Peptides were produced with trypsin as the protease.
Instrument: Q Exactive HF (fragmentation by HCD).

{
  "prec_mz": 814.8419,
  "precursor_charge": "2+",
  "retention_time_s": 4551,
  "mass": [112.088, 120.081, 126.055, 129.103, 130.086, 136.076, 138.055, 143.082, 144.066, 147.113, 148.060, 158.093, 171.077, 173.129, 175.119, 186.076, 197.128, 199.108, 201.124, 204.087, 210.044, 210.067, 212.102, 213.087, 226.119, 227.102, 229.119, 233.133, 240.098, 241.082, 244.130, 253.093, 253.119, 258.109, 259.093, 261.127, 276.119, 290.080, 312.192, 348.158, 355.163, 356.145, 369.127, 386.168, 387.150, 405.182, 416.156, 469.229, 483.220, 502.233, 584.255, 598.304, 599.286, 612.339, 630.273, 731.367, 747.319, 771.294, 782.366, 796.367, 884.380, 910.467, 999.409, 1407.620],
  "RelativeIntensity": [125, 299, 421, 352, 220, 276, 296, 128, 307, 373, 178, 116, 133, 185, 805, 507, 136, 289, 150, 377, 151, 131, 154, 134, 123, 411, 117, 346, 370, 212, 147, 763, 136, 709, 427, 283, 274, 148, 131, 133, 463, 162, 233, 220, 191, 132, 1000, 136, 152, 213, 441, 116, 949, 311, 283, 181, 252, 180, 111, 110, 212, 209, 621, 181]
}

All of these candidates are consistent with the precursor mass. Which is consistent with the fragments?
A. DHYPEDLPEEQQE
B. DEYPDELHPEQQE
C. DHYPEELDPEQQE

C

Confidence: very high
Labelled peaks:
ion	m/z
b3	416.156
b2	253.093
y2-H2O	258.109
b8	999.409
internal-PEQ	355.163
internal-PEELD	584.255
y2-NH3	259.093
y5	630.273
immonium Y	136.076
y2	276.119
y3-H2O	386.168
b7	884.380
y3-NH3	387.150
b6	771.294
y1	148.060
internal-PEE	356.145
internal-PEQQ	483.220
internal-PEEL	469.229